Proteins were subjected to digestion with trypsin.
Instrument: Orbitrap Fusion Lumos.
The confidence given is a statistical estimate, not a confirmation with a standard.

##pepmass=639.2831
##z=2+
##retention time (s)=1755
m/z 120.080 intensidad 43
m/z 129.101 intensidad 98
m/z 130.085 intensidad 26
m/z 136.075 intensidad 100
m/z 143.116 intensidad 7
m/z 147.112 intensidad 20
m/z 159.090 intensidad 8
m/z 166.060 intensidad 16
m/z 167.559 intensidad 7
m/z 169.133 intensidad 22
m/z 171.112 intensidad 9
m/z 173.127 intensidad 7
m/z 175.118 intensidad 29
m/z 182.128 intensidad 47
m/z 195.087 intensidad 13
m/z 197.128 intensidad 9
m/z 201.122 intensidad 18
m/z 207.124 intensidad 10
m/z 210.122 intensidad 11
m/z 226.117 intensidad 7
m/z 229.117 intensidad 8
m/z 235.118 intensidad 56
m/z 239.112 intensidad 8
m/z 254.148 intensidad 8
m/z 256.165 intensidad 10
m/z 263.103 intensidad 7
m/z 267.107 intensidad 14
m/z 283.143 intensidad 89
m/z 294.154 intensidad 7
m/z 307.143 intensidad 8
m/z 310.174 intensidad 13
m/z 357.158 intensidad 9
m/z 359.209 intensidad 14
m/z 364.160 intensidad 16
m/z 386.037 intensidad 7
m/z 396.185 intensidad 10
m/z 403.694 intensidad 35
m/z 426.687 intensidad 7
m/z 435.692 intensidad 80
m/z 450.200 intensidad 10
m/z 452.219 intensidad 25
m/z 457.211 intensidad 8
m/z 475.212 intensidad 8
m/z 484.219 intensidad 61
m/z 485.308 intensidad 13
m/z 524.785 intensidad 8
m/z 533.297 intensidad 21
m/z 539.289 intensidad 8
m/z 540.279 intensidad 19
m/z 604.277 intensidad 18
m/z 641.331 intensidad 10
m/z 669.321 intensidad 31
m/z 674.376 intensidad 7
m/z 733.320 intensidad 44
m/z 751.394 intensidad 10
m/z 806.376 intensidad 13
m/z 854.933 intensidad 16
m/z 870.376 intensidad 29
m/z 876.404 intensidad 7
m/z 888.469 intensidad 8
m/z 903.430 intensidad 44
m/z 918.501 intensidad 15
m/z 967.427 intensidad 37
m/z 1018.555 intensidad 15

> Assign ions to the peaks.
mz,ion
147.112,y1+
310.174,y2+
457.211,y3+
604.277,y4+
733.320,y5+
870.376,y6+
435.692,y6++
967.427,y7+
484.219,y7++
129.101,y1-H2O+
130.085,y1-NH3+
540.279,y4-CH4SO+
669.321,y5-CH4SO+
806.376,y6-CH4SO+
403.694,y6-CH4SO++
426.687,y6-H2O++
903.430,y7-CH4SO+
452.219,y7-CH4SO++
475.212,y7-H2O++
283.143,a2+
207.124,internal PH-CO
235.118,internal PH
239.112,internal HE-CO
267.107,internal HE
364.160,internal PHE
120.080,imm F
136.075,imm Y

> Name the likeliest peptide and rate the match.
YFPHEFM(ox)YK [confident]

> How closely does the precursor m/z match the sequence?
By calculation the m/z is 639.2866, which means an error of -5.5 ppm.

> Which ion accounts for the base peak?
What appears at m/z 136.075 is imm Y, namely the immonium ion of tyrosine.

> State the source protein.
Deoxyhypusine synthase (Fjoh_2810, A5FG35), residues 144 to 152.